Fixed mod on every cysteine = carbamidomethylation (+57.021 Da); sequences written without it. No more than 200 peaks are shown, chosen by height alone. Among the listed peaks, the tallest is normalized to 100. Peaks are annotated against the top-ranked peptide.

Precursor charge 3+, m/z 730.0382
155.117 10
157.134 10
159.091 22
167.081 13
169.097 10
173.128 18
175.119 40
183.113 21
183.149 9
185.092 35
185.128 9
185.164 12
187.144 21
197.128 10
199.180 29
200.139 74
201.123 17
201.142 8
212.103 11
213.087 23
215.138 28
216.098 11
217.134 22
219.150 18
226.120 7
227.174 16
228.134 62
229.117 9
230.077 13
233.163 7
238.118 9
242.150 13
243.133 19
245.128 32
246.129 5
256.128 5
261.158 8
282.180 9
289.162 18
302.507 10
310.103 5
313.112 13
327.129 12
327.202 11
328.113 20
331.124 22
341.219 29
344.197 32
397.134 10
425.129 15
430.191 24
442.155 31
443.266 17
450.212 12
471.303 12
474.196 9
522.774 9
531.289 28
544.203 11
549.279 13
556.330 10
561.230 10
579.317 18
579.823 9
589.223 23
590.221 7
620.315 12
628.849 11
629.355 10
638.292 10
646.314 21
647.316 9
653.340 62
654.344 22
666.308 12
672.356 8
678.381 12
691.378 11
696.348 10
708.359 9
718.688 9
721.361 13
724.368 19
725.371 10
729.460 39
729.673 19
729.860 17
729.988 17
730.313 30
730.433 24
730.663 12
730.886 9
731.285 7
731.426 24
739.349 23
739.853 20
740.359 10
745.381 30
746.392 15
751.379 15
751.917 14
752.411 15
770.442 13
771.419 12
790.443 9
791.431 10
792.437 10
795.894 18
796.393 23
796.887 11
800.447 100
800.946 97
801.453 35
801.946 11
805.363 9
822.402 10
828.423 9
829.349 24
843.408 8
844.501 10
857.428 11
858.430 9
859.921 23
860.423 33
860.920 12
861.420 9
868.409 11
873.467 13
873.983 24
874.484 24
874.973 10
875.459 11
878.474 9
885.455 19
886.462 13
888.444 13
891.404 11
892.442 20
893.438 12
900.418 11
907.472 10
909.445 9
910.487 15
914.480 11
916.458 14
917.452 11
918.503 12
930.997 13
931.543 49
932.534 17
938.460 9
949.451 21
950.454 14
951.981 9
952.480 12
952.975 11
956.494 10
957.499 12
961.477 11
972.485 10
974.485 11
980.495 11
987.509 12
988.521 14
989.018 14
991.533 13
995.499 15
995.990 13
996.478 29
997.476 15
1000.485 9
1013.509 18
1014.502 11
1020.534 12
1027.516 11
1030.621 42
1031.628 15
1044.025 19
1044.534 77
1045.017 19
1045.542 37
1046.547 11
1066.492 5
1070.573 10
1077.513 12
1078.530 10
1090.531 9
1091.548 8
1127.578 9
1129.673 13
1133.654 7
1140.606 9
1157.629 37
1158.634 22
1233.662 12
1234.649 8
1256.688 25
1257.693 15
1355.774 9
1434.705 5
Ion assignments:
y1 +R 175.119
y2 +N 289.162
y4 +LE 531.289
y5 +D 646.314
y6 +V 745.381
y7 +K 873.467
y8 +N 987.509
y9 +G 1044.534
y9++ 522.774
y10 +L 1157.629
y10++ 579.317
y11 +V 1256.688
y11++ 628.849
y12 +V 1355.774
y12++ 678.381
y13++ +F 751.917
y14++ +P 800.447
y15++ +F 873.983
y16++ +N 930.997
y17++ +D 988.521
b2 +DP 213.087
b3 +D 328.113
b4 +N 442.155
b5 +F 589.223
y9-NH3 1027.516
y10-NH3 1140.606
y14-H2O++ 791.431
b3-H2O 310.103
b4-NH3 425.129
a2 185.092
a5 561.230
precursor-NH3+++ 724.368
internal PDN 327.129
internal PFV 344.197
internal PFVV 443.266
internal PDNF 474.196
y10++ M+1 579.823
b5 M+1 590.221
y11++ M+1 629.355
y5 M+1 647.316
y13++ M+1 752.411
y14++ M+1 800.946
y14++ M+2 801.453
y15++ M+1 874.484
y17++ M+1 989.018
y9 M+1 1045.542
y9 M+2 1046.547
y10 M+1 1158.634
y11 M+1 1257.693
Candidate peptides:
- DPDNFPFVVLGNKVDLENR [0.99]
PTMs: none | Theoretical neutral mass: 2187.0960 Da | Error: -1.5 ppm | From protein: Rab7 (100114458, K7IQZ8) | Location: 114-132 | Neutral mass: 2187.093 Da | Residues the ladder does not order: D1-P2, L16-E17

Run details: Derived from Nasonia vitripennis. Peptides were generated by digestion with trypsin. Acquisition instrument: Q Exactive HF.